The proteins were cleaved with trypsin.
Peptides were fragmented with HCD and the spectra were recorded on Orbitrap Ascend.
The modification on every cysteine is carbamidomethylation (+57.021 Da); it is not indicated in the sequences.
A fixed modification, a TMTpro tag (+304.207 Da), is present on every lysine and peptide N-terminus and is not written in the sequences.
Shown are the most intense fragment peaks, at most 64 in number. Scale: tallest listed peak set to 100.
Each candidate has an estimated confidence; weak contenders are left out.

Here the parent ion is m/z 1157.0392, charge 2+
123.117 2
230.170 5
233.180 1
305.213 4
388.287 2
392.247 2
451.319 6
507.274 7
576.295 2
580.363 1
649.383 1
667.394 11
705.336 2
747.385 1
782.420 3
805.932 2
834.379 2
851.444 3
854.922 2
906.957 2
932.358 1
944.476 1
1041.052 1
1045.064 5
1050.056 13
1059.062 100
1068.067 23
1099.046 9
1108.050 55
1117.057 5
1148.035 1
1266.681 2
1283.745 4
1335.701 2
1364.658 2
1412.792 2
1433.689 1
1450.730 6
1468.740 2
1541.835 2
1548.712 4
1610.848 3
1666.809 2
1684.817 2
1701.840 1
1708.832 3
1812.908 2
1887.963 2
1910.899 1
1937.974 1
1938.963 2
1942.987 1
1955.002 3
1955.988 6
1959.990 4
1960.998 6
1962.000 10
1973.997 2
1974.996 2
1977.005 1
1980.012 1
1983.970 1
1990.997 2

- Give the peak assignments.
  451.319 y1, 580.363 y2, 667.394 y3, 782.420 y4, 392.247 b1, 507.274 b2, 932.358 b5, 1364.658 b6, 649.383 y3-H2O, 851.444 y5-H3PO4, 1283.745 y6-H3PO4, 1412.792 y7-H3PO4, 1541.835 y8-H3PO4, 1708.832 y9-H3PO4, 854.922 y9-H3PO4^2, 576.295 b3-H3PO4, 705.336 b4-H3PO4, 834.379 b5-H3PO4, 1266.681 b6-H3PO4, 1433.689 b7-H3PO4, 1548.712 b8-H3PO4, 1108.050 parent-H3PO4^2, 1148.035 parent-H2O^2, 305.213 tag ion

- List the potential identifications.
  SDS[+79.9663]EEKS[+79.9663]DSEK [very strong, 99%]

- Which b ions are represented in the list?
  b1, b2, b5 and b6.